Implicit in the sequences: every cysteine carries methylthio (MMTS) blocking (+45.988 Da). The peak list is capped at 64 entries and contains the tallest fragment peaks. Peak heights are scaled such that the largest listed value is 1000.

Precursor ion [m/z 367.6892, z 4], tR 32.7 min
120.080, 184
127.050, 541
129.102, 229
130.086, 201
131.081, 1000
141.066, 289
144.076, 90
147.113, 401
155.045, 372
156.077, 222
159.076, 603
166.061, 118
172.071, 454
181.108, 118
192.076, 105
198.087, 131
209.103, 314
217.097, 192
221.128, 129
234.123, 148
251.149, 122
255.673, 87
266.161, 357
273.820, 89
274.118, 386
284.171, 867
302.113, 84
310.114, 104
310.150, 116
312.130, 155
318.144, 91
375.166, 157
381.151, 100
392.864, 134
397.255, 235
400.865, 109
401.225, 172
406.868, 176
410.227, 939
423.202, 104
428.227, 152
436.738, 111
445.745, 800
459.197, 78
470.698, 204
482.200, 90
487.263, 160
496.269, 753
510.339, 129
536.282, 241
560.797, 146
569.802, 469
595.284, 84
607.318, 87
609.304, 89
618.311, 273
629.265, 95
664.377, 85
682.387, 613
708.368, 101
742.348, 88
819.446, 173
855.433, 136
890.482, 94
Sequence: GTGNFTAHGDIIHK [confident]
Formula: C64H98N20O20; Theoretical neutral mass: 1466.7266 Da; Bonds covered: 10 of 13
Peak labels:
120.080, 184 imm F
127.050, 541 ?
129.102, 229 y1-H2O
130.086, 201 y1-NH3
131.081, 1000 a2
141.066, 289 b2-H2O
144.076, 90 int. GN-CO
147.113, 401 y1
155.045, 372 ?
156.077, 222 ?
159.076, 603 b2
166.061, 118 ?
172.071, 454 int. GN
181.108, 118 int. AH-CO
192.076, 105 ?
198.087, 131 b3-H2O
209.103, 314 int. AH
217.097, 192 ?
221.128, 129 ?
234.123, 148 ?
251.149, 122 int. IH
255.673, 87 y4++
266.161, 357 y2-H2O
273.820, 89 y7+++
274.118, 386 ?
284.171, 867 y2
302.113, 84 ?
310.114, 104 int. HGD
310.150, 116 int. TAH
312.130, 155 b4-H2O
318.144, 91 ?
375.166, 157 ?
381.151, 100 int. AHGD
392.864, 134 ?
397.255, 235 y3
400.865, 109 ?
401.225, 172 y7-H2O++
406.868, 176 ?
410.227, 939 y7++
423.202, 104 ?
428.227, 152 ?
436.738, 111 y8-H2O++
445.745, 800 y8++
459.197, 78 b5-H2O
470.698, 204 b10-H2O++
482.200, 90 ?
487.263, 160 y9-H2O++
496.269, 753 y9++
510.339, 129 y4
536.282, 241 ?
560.797, 146 y10-H2O++
569.802, 469 y10++
595.284, 84 ?
607.318, 87 ?
609.304, 89 ?
618.311, 273 y11-NH3++
629.265, 95 ?
664.377, 85 y6-H2O
682.387, 613 y6
708.368, 101 ?
742.348, 88 ?
819.446, 173 y7
855.433, 136 ?
890.482, 94 y8

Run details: Protein digestion was performed with trypsin. Ions fragmented via HCD.